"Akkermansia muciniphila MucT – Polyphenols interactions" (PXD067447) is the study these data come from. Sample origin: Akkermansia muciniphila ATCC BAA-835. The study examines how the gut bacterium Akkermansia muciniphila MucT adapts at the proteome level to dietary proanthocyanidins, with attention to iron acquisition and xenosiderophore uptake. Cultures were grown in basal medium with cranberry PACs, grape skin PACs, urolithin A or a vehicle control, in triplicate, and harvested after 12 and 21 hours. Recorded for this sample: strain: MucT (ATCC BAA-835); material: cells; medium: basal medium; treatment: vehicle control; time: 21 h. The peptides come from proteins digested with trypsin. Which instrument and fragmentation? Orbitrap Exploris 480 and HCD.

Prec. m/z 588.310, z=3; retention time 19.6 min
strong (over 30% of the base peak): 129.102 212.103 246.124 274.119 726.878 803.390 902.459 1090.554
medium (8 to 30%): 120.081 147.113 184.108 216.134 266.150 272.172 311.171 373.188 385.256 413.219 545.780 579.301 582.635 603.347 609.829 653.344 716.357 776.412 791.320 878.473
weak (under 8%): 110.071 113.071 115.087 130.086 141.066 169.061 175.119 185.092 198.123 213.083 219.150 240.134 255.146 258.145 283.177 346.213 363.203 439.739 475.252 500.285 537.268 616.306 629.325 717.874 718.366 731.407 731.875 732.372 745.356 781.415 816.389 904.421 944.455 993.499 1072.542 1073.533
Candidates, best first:
1. (+26.02)-ANVFSKPDFQKEAQK (confidence 80%)
2. none of these (confidence 20%)
Precursor neutral mass: 1761.908 Da
Ion assignments: y1 147.113; y4 475.252; y5 603.347; y6 731.407; y7 878.473; y7 2+ 439.739; y8 993.499; y9 1090.554; y9 2+ 545.780; y10 2+ 609.829; y11 2+ 653.344; y12 2+ 726.878; y13 2+ 776.412; b2 212.103; b3 311.171; y1-H2O 129.102; y1-NH3 130.086; y2-NH3 258.145; y9-H2O 1072.542; y9-NH3 1073.533; y9-NH3 2+ 537.268; y12-H2O 2+ 717.874; y12-NH3 2+ 718.366; a2 184.108; a3 283.177; precursor-NH3 3+ 582.635; int. SK-H2O 198.123; int. SK 216.134; int. FSK 363.203; int. PDFQK 616.306; int. PDFQKE 745.356; immonium F 120.081